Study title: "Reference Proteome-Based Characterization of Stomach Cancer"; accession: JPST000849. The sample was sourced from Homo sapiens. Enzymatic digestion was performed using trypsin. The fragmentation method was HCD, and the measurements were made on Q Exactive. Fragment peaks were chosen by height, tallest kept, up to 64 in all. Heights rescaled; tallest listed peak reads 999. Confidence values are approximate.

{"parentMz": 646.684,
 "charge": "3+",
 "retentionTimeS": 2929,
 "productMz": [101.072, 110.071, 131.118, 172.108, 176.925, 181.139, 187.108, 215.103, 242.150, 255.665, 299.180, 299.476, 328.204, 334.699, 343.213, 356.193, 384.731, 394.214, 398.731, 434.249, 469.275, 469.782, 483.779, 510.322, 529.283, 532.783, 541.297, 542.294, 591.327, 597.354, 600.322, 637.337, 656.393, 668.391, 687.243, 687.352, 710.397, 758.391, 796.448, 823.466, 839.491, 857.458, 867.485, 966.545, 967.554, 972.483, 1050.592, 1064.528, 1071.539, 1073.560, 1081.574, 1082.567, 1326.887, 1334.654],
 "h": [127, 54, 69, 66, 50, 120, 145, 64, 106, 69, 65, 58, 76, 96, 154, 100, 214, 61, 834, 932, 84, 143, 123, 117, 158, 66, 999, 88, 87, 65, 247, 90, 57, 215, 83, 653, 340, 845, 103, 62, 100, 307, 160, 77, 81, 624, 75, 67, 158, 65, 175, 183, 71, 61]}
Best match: R[Label:13C(6)]PLHSAQAVDVASASNFR[Label:13C(6)]
Match confidence: very high
Modified residues: a heavy SILAC label on R1 and a heavy SILAC label on R18; Calculated monoisotopic mass: 1937.0270 Da; Intensity explained: 76%; Bonds covered: 13 of 17; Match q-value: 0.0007
Ions assigned: 101.072: immonium Q, 110.071: immonium H, 181.139: y1, 187.108: internal-VD-CO, 215.103: internal-VD, 255.665: b4++, 299.180: b5++, 328.204: y2, 334.699: b6++, 398.731: b7++, 434.249: b8++, 483.779: b9++, 510.322: b4, 529.283: y4, 532.783: b10-NH3++, 541.297: b10++, 597.354: b5, 600.322: y5, 668.391: b6, 687.352: y6, 758.391: y7, 796.448: b7, 839.491: a8, 857.458: y8, 867.485: b8, 966.545: b9, 967.554: b9 M+1, 972.483: y9, 1071.539: y10, 1081.574: b10